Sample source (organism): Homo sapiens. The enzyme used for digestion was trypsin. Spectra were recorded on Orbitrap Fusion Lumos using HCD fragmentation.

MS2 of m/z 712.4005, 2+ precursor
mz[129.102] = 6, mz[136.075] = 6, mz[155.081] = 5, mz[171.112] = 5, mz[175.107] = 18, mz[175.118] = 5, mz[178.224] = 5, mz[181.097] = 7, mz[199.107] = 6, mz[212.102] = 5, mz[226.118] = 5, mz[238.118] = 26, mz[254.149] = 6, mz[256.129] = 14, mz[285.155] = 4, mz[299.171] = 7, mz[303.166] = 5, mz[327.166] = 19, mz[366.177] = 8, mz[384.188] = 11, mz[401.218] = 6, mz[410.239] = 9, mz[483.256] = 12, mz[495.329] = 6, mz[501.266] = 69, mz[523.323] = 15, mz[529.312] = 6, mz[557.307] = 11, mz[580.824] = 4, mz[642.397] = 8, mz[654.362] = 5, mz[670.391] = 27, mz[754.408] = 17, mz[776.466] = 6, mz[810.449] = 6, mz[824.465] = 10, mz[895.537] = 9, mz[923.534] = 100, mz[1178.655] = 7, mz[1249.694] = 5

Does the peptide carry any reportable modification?
No, none.

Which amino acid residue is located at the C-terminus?
Valine, V.

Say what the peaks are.
923.534: b10
501.266: y6
670.391: b7
238.118: int(PTG-H2O)
327.166: int(PTGA)
175.107: y2
754.408: y9
523.323: int(PGVGVL)
256.129: int(PTG)
483.256: y6-H2O
557.307: b6
384.188: int(PTGAG)
824.465: b9
895.537: a10
410.239: int(PGVGV)
642.397: a7
1178.655: b13
181.097: int(PT-H2O)
401.218: b4
199.107: int(PT)
529.312: a6
254.149: int(PGV)
303.166: y4
171.112: int(PT-CO)
155.081: int(PG)
1249.694: b14
285.155: y4-H2O

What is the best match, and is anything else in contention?
FPGVGVLPGVPTGAGV, high, 99%

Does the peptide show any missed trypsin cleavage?
It has none.

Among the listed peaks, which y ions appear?
y2, y4, y6 and y9.

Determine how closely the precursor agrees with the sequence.
The computed m/z is 712.4008; the error is therefore -0.5 ppm.

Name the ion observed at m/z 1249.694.
The ion b14 accounts for m/z 1249.694: the first 14 residues (FPGVGVLPGVPTGA), charge 1+.